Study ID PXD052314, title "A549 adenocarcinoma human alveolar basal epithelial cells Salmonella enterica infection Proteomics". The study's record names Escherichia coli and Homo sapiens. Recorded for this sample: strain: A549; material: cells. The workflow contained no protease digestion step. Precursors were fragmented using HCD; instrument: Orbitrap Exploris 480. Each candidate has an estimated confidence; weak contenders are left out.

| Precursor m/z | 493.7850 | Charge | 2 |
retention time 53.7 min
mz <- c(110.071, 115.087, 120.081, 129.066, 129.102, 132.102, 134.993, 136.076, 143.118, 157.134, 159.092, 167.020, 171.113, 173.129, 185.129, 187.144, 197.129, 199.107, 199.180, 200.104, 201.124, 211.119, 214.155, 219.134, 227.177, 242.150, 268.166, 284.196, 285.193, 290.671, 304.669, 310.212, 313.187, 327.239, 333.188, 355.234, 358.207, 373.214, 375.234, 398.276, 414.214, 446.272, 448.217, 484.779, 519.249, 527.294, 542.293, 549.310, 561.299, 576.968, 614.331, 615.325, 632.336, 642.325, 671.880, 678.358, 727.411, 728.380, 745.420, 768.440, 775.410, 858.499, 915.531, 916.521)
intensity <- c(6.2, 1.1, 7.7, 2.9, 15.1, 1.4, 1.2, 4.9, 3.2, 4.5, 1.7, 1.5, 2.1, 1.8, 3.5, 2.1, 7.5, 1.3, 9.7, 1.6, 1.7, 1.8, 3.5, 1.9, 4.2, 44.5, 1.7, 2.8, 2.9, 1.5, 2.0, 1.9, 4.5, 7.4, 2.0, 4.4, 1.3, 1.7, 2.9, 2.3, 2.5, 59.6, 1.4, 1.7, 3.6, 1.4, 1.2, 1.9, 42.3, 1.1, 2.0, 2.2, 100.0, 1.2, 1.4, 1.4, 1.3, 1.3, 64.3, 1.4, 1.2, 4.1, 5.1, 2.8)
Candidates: {"AGLLADARSL": 0.99}
Chemical formula: C42H75N13O14; Monoisotopic mass: 985.5556 Da; Precursor error: -0.2 ppm; Explained intensity: 80%; Backbone bonds with an ion: 9 of 9; From protein: Proteasome subunit alpha type-3 (PSMA3, P25788); Location: 79-88; Species: Homo sapiens; Measured neutral mass: 985.555 Da; Stretches of unproven order: none
What each peak is: 632.336 y6; 745.420 y7; 446.272 y4; 242.150 b3; 561.299 y5; 199.180 int(LL-28); 327.239 a4; 915.531 y9; 157.134 int(LA-28); 355.234 b4; 227.177 int(LL); 858.499 y8; 185.129 int(LA); 214.155 a3; 143.118 int(GL-28); 129.066 b2; 375.234 y3; 284.196 int(GLL); 171.113 int(GL); 614.331 y6-18; 219.134 y2; 484.779 p-18^2; 373.214 y7^2; 201.124 y2-18; 132.102 y1; 768.440 b8; 727.411 y7-18; 358.207 y3-17